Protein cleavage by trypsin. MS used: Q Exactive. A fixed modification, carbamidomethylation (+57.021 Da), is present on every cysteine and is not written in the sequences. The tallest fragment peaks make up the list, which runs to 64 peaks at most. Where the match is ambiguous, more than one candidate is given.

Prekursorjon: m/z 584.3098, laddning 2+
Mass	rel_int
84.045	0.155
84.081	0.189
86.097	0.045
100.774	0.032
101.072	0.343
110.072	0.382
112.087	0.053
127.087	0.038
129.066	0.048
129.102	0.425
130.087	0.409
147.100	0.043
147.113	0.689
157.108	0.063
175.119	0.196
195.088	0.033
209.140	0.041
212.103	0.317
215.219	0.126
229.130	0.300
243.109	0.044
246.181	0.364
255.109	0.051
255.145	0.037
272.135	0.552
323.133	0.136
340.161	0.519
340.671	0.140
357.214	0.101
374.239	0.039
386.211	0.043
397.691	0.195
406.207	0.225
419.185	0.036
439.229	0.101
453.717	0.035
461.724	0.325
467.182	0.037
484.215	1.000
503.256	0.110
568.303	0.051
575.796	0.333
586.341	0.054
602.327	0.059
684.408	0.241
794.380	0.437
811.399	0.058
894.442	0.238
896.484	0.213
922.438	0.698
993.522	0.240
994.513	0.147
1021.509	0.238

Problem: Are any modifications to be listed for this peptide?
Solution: No, nothing to report.

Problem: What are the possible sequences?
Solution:
  RDPDVPNQVK	99%

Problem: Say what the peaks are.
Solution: immonium Q-NH3 = 84.045, immonium K-NH3 = 84.081, immonium Q = 101.072, immonium R-NH3 = 112.087, y1-H2O+ = 129.102, y1-NH3+ = 130.087, y1+ = 147.113, int(PN) = 212.103, int(NQ) = 243.109, y2+ = 246.181, b2-NH3+ = 255.109, b2+ = 272.135, int(PNQ) = 340.161, b6++ = 340.671, y3-NH3+ = 357.214, y3+ = 374.239, b7++ = 397.691, int(VPNQ) = 439.229, b8++ = 461.724, b4+ = 484.215, precursor-NH3++ = 575.796, y6+ = 684.408, b7+ = 794.380, a8+ = 894.442, y8+ = 896.484, b8+ = 922.438, b9+ = 1021.509